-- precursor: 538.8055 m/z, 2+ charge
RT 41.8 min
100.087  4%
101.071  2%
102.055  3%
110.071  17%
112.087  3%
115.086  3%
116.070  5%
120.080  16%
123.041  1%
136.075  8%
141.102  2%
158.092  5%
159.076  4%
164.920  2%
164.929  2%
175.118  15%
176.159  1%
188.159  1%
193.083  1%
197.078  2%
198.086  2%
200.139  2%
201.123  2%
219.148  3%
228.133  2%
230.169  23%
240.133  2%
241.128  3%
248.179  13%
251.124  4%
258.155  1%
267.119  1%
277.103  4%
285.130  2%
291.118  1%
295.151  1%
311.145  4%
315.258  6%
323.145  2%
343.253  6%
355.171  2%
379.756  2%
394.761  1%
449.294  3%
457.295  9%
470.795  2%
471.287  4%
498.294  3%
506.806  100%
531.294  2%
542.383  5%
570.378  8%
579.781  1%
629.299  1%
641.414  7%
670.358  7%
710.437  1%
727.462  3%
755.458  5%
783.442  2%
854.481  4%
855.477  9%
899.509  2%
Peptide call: (tmt)-INIANM(ox)R
P(correct): 98%
Formula: C42[13C]4H82N13[15N]O13S; Precursor error: -4.3 ppm; Intensity explained: 56%; Backbone bonds with an ion: 6 of 6; Taxon: Mus musculus; Observed mass: 1075.596 Da; Residues whose order the peaks leave open: none
Marked peaks:
100.087  4% = unknown
101.071  2% = unknown
102.055  3% = unknown
110.071  17% = unknown
112.087  3% = R-NH3 immonium
115.086  3% = unknown
116.070  5% = unknown
120.080  16% = unknown
123.041  1% = unknown
136.075  8% = unknown
141.102  2% = unknown
158.092  5% = y1-NH3
159.076  4% = unknown
164.920  2% = unknown
164.929  2% = unknown
175.118  15% = y1
176.159  1% = unknown
188.159  1% = unknown
193.083  1% = unknown
197.078  2% = unknown
198.086  2% = unknown
200.139  2% = unknown
201.123  2% = unknown
219.148  3% = unknown
228.133  2% = unknown
230.169  23% = tag ion
240.133  2% = unknown
241.128  3% = unknown
248.179  13% = unknown
251.124  4% = unknown
258.155  1% = y2-CH4SO
267.119  1% = unknown
277.103  4% = unknown
285.130  2% = unknown
291.118  1% = unknown
295.151  1% = unknown
311.145  4% = unknown
315.258  6% = a1
323.145  2% = unknown
343.253  6% = b1
355.171  2% = unknown
379.756  2% = unknown
394.761  1% = unknown
449.294  3% = unknown
457.295  9% = b2
470.795  2% = unknown
471.287  4% = unknown
498.294  3% = unknown
506.806  100% = precursor-CH4SO 2+
531.294  2% = unknown
542.383  5% = a3
570.378  8% = b3
579.781  1% = unknown
629.299  1% = unknown
641.414  7% = b4
670.358  7% = y6-CH4SO
710.437  1% = unknown
727.462  3% = a5
755.458  5% = b5
783.442  2% = unknown
854.481  4% = unknown
855.477  9% = unknown
899.509  2% = unknown

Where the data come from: Source species: Mus musculus. Sample conditions: material: CD4+ T cell blasts; extract: streptavidin affinity purification; mixed: p110δ-AviTag vs control pull-down, unstimulated vs TCR-stimulated. Proteolysis was carried out with trypsin. For these measurements the instrument was Q Exactive Plus and fragmentation was done by HCD.